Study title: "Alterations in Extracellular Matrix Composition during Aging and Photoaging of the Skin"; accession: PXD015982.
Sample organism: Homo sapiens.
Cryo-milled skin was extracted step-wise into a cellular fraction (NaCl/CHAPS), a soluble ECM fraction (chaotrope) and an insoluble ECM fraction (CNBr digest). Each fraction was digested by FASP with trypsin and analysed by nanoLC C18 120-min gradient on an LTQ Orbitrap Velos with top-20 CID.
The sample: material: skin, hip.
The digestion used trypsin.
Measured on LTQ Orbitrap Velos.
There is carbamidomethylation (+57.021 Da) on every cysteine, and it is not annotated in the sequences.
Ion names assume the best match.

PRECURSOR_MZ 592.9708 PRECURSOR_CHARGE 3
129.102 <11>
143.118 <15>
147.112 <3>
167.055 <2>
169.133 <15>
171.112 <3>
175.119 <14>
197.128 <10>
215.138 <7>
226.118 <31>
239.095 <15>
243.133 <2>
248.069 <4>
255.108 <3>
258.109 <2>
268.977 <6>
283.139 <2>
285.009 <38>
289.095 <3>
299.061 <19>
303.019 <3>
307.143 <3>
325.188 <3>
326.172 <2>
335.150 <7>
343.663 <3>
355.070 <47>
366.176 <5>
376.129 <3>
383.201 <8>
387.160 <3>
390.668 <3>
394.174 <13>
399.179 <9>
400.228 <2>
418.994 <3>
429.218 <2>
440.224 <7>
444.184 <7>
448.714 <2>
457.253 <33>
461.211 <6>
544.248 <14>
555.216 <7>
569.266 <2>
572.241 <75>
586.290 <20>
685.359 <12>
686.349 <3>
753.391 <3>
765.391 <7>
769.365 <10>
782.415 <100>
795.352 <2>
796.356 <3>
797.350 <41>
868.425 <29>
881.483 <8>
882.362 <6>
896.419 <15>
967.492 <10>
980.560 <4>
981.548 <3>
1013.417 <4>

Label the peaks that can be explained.
y1+: 175.119
y3+: 400.228
y4+: 457.253
y5+: 586.290
y6+: 685.359
y7+: 782.415
y8+: 881.483
y9+: 980.560
y14++: 753.391
b3+: 387.160
b4+: 444.184
b5+: 572.241
b6++: 335.150
b7+: 797.350
b7++: 399.179
b8+: 896.419
b8++: 448.714
y3-NH3+: 383.201
y4-NH3+: 440.224
y5-NH3+: 569.266
y7-NH3+: 765.391
b2-NH3+: 255.108
b5-NH3+: 555.216
b7-NH3++: 390.668
a5+: 544.248
a8+: 868.425
internal-VP-CO: 169.133
internal-VP: 197.128
internal-QP: 226.118
internal-GQP: 283.139
internal-PQV: 325.188
internal-PVE: 326.172

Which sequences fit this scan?
DRDGQPQVVPVEGPQR (0.99)

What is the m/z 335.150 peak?
The ion b6++ accounts for m/z 335.150: the first 6 residues (DRDGQP), charge 2+.

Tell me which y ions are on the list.
y1, y3, y4, y5, y6, y7, y8, y9 and y14.

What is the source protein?
Tenascin-X (TNXB, P22105), residues 1098 to 1113.